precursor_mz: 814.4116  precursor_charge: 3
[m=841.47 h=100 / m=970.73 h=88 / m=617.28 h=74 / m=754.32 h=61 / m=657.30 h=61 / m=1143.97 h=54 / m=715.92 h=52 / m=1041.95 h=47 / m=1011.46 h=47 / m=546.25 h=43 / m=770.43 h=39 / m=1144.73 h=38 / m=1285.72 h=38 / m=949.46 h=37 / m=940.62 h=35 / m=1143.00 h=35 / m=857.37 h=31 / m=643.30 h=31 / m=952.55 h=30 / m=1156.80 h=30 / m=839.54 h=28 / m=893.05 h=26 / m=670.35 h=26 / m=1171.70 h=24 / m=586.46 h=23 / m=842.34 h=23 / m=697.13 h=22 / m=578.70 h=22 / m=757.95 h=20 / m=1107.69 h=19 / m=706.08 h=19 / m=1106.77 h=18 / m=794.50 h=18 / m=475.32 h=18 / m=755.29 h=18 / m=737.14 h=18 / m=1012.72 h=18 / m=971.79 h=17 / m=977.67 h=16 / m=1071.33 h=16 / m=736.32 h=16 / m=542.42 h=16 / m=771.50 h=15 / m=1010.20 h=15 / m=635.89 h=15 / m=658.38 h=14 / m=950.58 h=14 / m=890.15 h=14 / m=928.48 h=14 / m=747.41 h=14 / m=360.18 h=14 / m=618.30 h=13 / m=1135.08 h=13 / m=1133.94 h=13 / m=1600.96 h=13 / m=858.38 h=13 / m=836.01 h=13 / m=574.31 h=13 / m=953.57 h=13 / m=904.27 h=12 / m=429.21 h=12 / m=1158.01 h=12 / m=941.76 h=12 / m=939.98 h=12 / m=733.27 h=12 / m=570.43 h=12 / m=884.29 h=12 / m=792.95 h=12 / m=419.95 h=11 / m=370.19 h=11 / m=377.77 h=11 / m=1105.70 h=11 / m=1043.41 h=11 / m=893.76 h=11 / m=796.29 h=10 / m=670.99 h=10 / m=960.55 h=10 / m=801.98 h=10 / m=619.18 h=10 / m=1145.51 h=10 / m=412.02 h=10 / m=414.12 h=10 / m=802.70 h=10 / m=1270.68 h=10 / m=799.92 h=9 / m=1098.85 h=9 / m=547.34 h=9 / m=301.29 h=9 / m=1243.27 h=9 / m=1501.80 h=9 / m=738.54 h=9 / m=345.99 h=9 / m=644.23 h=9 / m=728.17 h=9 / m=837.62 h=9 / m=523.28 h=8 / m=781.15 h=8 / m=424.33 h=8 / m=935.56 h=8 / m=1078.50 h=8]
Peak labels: 301.29 b1; 360.18 y3; 377.77 y7++; 414.12 b2; 542.42 b3; 546.25 y5; 547.34 y5 iso1; 586.46 y11++; 617.28 y6; 618.30 y6 iso1; 643.30 y12++; 657.30 b4; 658.38 b4 iso1; 715.92 b10++; 736.32 y13++ or y7-H2O; 754.32 y7; 755.29 y7 iso1; 770.43 b5; 771.50 b5 iso1; 792.95 y14++; 839.54 b6-H2O; 841.47 y8; 842.34 y8 iso1; 857.37 b6; 858.38 b6 iso1; 893.05 y16++; 940.62 y9; 941.76 y9 iso1; 952.55 b7-H2O; 953.57 b7-H2O iso1; 970.73 b7; 971.79 b7 iso1; 1011.46 y10; 1041.95 b17++; 1071.33 y19++; 1105.70 b18++; 1133.94 b19++; 1156.80 b8; 1171.70 y11; 1270.68 b9; 1285.72 y12; 1501.80 b11; 1600.96 b12
Candidate sequences:
#1 [+229.1629]-ALQDISLWNC[+57.0215]AVSHAGEQGR 99%
Protein match: Tubulin-specific chaperone E (Tbce, Q8CIV8)
Position in protein: 128-147
Species: Mus musculus
Observed mass: 2440.213 Da

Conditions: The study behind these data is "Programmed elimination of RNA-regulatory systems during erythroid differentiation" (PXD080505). Species listed for the study: Homo sapiens and Mus musculus. The study asks how the CTLH (GID) ubiquitin ligase complex, directed by YPEL5, eliminates RNA-regulatory proteins during late erythropoiesis. These runs are the 12 basic reversed-phase fractions of one TMT-multiplexed proteomics experiment on sorted blood reticulocytes, apparently comparing mice deficient in UBE2H or MAEA (CTLH pathway components) with controls. Sample conditions: material: sorted blood reticulocytes; method: TMT multiplexed, SPS-MS3 with FAIMS; fraction: BPRP fraction 10. Digestion was done with trypsin. Ions fragmented via CID. The fragment scans are low resolution (about ±0.5 m/z).